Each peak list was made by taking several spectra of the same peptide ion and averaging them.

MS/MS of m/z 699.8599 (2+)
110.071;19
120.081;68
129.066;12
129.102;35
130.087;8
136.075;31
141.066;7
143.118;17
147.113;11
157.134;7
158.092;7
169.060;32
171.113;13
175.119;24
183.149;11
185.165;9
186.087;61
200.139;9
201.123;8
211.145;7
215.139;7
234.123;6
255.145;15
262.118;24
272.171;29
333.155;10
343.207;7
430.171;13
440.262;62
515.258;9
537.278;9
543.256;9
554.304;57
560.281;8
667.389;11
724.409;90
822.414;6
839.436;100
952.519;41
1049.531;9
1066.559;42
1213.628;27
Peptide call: GQFNLDGINPAPR
Reliability: 0.99
Runners-up: none
Chemical formula: C61H95N19O19
Intensity explained: 81%
Bond coverage: 11 of 12
Protein match: Chaperone protein DnaK (dnaK, P0A6Y8)
Taxon: Escherichia coli
Order not shown by the fragments: G1-Q2
Fragment assignments:
110.071;19 <?>
120.081;68 <imm F>
129.066;12 <?>
129.102;35 <?>
130.087;8 <?>
136.075;31 <?>
141.066;7 <?>
143.118;17 <int(GI-CO)>
147.113;11 <?>
157.134;7 <?>
158.092;7 <a2>
169.060;32 <b2-NH3>
171.113;13 <int(GI)>
175.119;24 <y1>
183.149;11 <?>
185.165;9 <?>
186.087;61 <b2>
200.139;9 <?>
201.123;8 <?>
211.145;7 <?>
215.139;7 <?>
234.123;6 <int(FN-CO)>
255.145;15 <y2-NH3>
262.118;24 <int(FN)>
272.171;29 <y2>
333.155;10 <b3>
343.207;7 <y3>
430.171;13 <b4-NH3>
440.262;62 <y4>
515.258;9 <?>
537.278;9 <y5-NH3>
543.256;9 <b5-NH3>
554.304;57 <y5>
560.281;8 <b5>
667.389;11 <y6>
724.409;90 <y7>
822.414;6 <y8-NH3>
839.436;100 <y8>
952.519;41 <y9>
1049.531;9 <y10-NH3>
1066.559;42 <y10>
1213.628;27 <y11>

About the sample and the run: The sample was taken from Escherichia coli. Fragmentation mode: HCD.